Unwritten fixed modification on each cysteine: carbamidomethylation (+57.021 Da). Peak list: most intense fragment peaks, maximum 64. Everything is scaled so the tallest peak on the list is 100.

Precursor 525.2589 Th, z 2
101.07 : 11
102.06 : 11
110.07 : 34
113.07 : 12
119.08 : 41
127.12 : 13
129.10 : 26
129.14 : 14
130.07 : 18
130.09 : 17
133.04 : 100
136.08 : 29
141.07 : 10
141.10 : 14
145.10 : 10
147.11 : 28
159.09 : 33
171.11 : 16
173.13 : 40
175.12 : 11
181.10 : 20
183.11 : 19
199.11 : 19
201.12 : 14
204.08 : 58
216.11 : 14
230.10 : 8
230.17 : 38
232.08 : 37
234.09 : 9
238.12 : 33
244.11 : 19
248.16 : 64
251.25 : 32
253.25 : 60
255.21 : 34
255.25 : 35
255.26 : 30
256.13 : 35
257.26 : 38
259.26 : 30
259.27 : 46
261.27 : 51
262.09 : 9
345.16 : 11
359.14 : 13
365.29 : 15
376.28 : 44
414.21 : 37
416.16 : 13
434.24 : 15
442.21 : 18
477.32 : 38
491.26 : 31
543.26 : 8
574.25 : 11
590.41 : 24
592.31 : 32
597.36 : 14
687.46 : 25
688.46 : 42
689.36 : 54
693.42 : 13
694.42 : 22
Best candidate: VTCPTGWTK
How sure: 99%
Calculated monoisotopic mass: 1048.5012 Da | Explained intensity: 35% | Bond coverage: 7 of 8 | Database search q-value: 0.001 | Residues whose order the peaks leave open: V1-T2
Peaks accounted for:
* 147.11 = y1
* 248.16 = y2
* 434.24 = y3
* 491.26 = y4
* 592.31 = y5
* 689.36 = y6
* 201.12 = b2
* 129.10 = y1-18
* 130.09 = y1-17
* 183.11 = b2-18
* 173.13 = a2
* 238.12 = internal-PTG-18
* 256.13 = internal-PTG
* 345.16 = internal-TGW
* 359.14 = internal-TCP
* 416.16 = internal-CPTG
* 442.21 = internal-PTGW
* 543.26 = internal-PTGWT
* 133.04 = imm(C(cam))
* 159.09 = imm(W)

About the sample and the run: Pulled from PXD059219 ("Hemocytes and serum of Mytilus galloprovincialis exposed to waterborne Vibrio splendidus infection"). The biological material was derived from Mytilus galloprovincialis. Hemolymph pools centrifuged into hemocytes and serum; urea/thiourea/CHAPS lysis, acetone precipitation, TCEP/IAA, trypsin digestion; TMT-10plex labelling (5 control, 5 infected), high-pH reversed-phase fractionation into 8 fractions; nanoLC-MS/MS on LTQ-Orbitrap Elite. Experimental condition: run type: fraction series; material: hemocytes; tmt mix: 5 control and 5 Vibrio splendidus infected pools; fraction: high pH fraction 2. Proteins were digested with trypsin. Instrument = LTQ Orbitrap Elite.